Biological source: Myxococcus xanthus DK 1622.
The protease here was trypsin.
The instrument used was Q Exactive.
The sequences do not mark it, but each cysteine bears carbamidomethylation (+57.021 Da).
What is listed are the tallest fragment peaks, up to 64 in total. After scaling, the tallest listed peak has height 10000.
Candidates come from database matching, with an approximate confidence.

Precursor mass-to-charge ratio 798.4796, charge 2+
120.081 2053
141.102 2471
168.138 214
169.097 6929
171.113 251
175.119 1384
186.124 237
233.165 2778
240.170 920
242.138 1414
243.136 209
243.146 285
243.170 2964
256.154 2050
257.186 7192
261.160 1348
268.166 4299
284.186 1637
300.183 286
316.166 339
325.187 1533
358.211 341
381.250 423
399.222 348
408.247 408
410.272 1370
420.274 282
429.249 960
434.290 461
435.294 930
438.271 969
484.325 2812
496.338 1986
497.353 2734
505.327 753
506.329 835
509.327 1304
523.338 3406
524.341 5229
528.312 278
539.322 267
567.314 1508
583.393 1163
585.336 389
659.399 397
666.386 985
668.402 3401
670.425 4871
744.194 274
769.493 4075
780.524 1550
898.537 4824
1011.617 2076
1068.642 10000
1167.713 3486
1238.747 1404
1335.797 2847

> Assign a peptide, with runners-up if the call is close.
LFPAVGLEVSVPLVR (prob. 99%)

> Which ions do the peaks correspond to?
immonium F	120.081
int(PA-CO)	141.102
int(PA)	169.097
int(AV)	171.113
y1	175.119
a2	233.165
int(LE)	243.136
b2-H2O	243.146
b2	261.160
int(PAV)	268.166
int(FPA)	316.166
int(PAVG)	325.187
b3	358.211
int(VGLE)	399.222
b4	429.249
int(PAVGL)	438.271
y4	484.325
int(PAVGLE)	567.314
y5	583.393
b6	585.336
y13-H2O²⁺	659.399
y13²⁺	668.402
y6	670.425
y7	769.493
y8	898.537
y9	1011.617
y10	1068.642
y11	1167.713
y12	1238.747
y13	1335.797

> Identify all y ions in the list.
y1, y4, y5, y6, y7, y8, y9, y10, y11, y12 and y13.